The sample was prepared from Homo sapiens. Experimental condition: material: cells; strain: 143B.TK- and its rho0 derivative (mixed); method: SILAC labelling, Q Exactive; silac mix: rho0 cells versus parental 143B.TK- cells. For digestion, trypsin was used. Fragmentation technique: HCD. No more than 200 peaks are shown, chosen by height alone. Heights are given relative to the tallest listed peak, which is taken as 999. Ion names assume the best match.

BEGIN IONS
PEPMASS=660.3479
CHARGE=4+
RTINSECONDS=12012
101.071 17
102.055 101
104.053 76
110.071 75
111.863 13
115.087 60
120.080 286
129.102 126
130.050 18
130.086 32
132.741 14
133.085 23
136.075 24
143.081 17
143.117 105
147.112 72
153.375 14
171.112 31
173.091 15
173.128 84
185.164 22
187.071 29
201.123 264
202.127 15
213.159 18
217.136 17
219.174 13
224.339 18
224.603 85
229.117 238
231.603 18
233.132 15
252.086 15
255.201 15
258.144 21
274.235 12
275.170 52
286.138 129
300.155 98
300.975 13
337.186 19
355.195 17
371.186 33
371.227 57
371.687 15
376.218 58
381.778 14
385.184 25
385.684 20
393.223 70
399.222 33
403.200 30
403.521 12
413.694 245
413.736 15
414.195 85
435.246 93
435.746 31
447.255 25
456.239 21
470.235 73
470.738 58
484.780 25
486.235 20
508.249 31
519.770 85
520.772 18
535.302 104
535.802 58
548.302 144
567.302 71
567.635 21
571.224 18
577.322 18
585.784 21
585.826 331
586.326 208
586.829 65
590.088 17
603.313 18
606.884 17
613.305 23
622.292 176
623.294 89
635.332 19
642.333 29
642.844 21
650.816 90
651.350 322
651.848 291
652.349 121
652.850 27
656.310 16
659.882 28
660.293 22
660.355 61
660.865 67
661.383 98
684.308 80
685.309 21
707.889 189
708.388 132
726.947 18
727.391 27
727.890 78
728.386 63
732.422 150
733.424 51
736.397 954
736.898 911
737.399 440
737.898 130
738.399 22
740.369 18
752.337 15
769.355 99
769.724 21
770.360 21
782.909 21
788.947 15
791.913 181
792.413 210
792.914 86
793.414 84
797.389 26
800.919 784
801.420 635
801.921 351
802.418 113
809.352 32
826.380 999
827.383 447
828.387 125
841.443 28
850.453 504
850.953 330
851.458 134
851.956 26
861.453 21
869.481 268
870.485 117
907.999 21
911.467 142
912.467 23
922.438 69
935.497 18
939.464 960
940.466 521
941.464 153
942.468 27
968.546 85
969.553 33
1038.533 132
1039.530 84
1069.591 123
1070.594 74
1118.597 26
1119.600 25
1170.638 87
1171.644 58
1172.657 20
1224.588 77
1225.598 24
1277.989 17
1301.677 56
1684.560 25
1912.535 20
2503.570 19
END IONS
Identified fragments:
147.11: y1
275.17: y2
376.22: y3
447.26: y4
548.30: y5
732.42: y7
869.48: y8
435.25: y8++
968.55: y9
484.78: y9++
1069.59: y10
535.30: y10++
1170.64: y11
585.83: y11++
1301.68: y12
651.35: y12++
707.89: y13++
736.40: y14++
800.92: y15++
850.45: y16++
567.30: y16+++
935.50: y18++
143.08: b1
393.22: b3
508.25: b4
622.29: b5
769.36: b6
385.18: b6++
826.38: b7
413.69: b7++
939.46: b8
470.24: b8++
1038.53: b9
519.77: b9++
1224.59: b11
129.10: y1-H2O
130.09: y1-NH3
258.14: y2-NH3
642.33: y12-H2O++
727.39: y14-H2O++
727.89: y14-NH3++
791.91: y15-H2O++
841.44: y16-H2O++
752.34: b6-NH3
809.35: b7-NH3
922.44: b8-NH3
115.09: a1
911.47: a8
143.12: int(GI-CO)
171.11: int(GI)
173.09: int(TA)
173.13: int(TV-CO)
185.16: int(IV-CO)
187.07: int(EG)
201.12: int(TV)
213.16: int(IV)
229.12: int(VE)
286.14: int(VEG)
300.16: int(EGL)
399.22: int(GIVE)
403.20: int(GLMT)
101.07: Q immonium
102.06: E immonium
104.05: M immonium
110.07: H immonium
120.08: F immonium
202.13: int(TV) M+1
385.68: b6++ M+1
414.20: b7++ M+1
435.75: y8++ M+1
470.74: b8++ M+1
535.80: y10++ M+1
567.64: y16+++ M+1
586.33: y11++ M+1
586.83: y11++ M+2
623.29: b5 M+1
651.85: y12++ M+1
652.35: y12++ M+2
652.85: y12++ M+3
708.39: y13++ M+1
728.39: y14-NH3++ M+1
733.42: y7 M+1
736.90: y14++ M+1
737.40: y14++ M+2
737.90: y14++ M+3
770.36: b6 M+1
792.41: y15-H2O++ M+1
792.91: y15-H2O++ M+2
793.41: y15-H2O++ M+3
801.42: y15++ M+1
801.92: y15++ M+2
802.42: y15++ M+3
827.38: b7 M+1
828.39: b7 M+2
850.95: y16++ M+1
851.46: y16++ M+2
851.96: y16++ M+3
870.49: y8 M+1
912.47: a8 M+1
940.47: b8 M+1
941.46: b8 M+2
942.47: b8 M+3
969.55: y9 M+1
1039.53: b9 M+1
1070.59: y10 M+1
1171.64: y11 M+1
1172.66: y11 M+2
1225.60: b11 M+1
Possible peptides:
1) (carb)-VIHDNFGIVEGLMTTVHAITATQK (prob. 0.99)
PTMs: carbamylation on the N-terminus
Molecular formula: C116H188N32O36S
Precursor mass error: +1.5 ppm
Share of listed intensity explained: 91%
Backbone bonds with an ion: 21 of 23
Protein match: Glyceraldehyde-3-phosphate dehydrogenase (GAPDH, P04406)
Species: Homo sapiens
Observed mass: 2637.362 Da
Stretches of unproven order: I2-H3, A18-I19